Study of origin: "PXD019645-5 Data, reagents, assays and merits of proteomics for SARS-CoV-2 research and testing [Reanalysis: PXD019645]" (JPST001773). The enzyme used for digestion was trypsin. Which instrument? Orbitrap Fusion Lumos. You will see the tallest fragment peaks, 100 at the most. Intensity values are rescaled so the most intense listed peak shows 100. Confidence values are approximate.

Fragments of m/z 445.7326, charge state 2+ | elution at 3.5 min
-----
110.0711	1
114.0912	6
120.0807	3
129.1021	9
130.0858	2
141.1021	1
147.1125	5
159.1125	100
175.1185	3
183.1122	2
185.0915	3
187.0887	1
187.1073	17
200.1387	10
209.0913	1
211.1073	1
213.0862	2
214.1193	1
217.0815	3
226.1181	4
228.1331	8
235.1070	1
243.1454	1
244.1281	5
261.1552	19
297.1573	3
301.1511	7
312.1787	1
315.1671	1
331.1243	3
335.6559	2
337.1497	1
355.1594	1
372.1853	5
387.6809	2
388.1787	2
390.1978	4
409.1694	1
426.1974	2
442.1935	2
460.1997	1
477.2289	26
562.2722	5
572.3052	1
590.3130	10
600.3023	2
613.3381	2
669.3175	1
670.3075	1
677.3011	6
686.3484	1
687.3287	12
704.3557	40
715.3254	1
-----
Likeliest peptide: SVNLSENK (prob. 50%) / SVNISENK (prob. 50%)
These differ only by I and L, which have the same mass.
Neutral mass: 889.451 Da
Labelled peaks, taking the likeliest candidate: 147.1125 y1, 261.1552 y2, 390.1978 y3, 477.2289 y4, 590.3130 y5, 704.3557 y6, 187.1073 b2, 301.1511 b3, 129.1021 y1-H2O, 130.0858 y1-NH3, 243.1454 y2-H2O, 244.1281 y2-NH3, 372.1853 y3-H2O, 460.1997 y4-NH3, 572.3052 y5-H2O, 686.3484 y6-H2O, 687.3287 y6-NH3, 159.1125 a2, 200.1387 internal-NL-CO, 214.1193 internal-VN, 217.0815 internal-SE, 228.1331 internal-NL, 297.1573 internal-NLS-H2O, 315.1671 internal-NLS, 331.1243 internal-SEN